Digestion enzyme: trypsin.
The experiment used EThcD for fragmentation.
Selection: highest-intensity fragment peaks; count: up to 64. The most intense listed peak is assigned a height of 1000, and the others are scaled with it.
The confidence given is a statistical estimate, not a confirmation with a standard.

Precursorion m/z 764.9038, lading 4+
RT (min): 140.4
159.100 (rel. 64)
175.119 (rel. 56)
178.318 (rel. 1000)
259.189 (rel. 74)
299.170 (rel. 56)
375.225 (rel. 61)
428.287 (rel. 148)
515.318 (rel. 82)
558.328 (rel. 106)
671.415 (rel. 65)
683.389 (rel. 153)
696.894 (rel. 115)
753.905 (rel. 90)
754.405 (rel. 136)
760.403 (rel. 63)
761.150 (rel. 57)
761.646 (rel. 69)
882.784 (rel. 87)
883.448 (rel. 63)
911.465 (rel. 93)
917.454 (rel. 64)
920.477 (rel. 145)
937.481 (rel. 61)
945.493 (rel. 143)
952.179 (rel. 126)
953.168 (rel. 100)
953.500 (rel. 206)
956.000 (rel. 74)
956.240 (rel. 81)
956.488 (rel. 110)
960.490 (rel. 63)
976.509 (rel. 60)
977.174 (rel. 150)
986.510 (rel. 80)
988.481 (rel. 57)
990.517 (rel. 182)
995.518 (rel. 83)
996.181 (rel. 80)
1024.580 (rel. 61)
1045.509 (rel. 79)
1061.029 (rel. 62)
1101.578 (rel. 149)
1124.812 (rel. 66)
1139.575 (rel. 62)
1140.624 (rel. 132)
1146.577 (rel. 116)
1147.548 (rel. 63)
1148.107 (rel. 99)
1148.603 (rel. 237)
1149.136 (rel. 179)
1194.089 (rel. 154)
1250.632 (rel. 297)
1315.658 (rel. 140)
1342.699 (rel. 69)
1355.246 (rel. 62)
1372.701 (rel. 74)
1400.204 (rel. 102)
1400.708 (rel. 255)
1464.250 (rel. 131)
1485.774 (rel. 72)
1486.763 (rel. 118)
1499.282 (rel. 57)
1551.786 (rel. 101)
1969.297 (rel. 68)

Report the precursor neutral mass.
Applying (m/z − 1.00728) × 4 yields 3055.586 Da.

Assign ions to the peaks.
945.493 y17^2 | 953.168 y25^3 | 259.189 z2 +KK | 753.905 z14^2 | 937.481 z17^2 +FGY | 990.517 z26^3 | 299.170 b3 +AQV | 558.328 c5 | 671.415 c6 +L | 1551.786 c13 | 988.481 c17^2 | 1045.509 c18^2 +N | 1194.089 c21^2 +LPS | 1250.632 c22^2 +L | 1342.699 c24^2 +AI | 1400.204 c25^2 +D | 1464.250 c26^2 +K | 976.509 c26^3 | 375.225 z3+H | 760.403 parent-H2O^4 | 754.405 z14^2+i | 953.500 y25^3+i | 1400.708 c25^2+i

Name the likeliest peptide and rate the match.
AQVIELWQQAFGYDTAHNLPSLAIDKK
Conf.: near certain, 99%

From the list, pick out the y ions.
y17 and y25.

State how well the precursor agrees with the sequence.
m/z calculated: 764.9015. Resulting error: +3.1 ppm.

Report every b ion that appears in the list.
b3.